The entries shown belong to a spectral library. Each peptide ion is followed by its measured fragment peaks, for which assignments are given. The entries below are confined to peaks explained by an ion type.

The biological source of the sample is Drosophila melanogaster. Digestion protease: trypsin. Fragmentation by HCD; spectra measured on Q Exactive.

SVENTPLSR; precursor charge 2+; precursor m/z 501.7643
102.055 97 imm(E)
112.087 50 imm(R-NH3)
158.093 47 y1-NH3
159.113 999 a2
169.097 45 b2-H2O
175.119 318 y1
187.108 292 b2
236.647 43 y4 2+
262.151 71 y2
455.261 62 y4-NH3
472.289 333 y4
573.338 90 y5
670.351 48 y6-NH3
687.379 244 y6
798.407 94 y7-H2O
799.403 102 y7-NH3
816.421 476 y7
Chance of being right: 0.99

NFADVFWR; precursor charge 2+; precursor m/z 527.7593
120.081 999 imm(F)
158.092 56 y1-NH3
159.092 197 imm(W)
175.119 279 y1
234.124 432 a2
245.092 60 b2-NH3
262.117 88 b2
286.140 33 int. ADV
316.129 34 b3-NH3
344.170 96 y2-NH3
361.199 61 y2
491.239 39 y3-NH3
508.268 108 y3
607.335 266 y4
722.363 229 y5
793.399 346 y6
Chance of being right: 0.99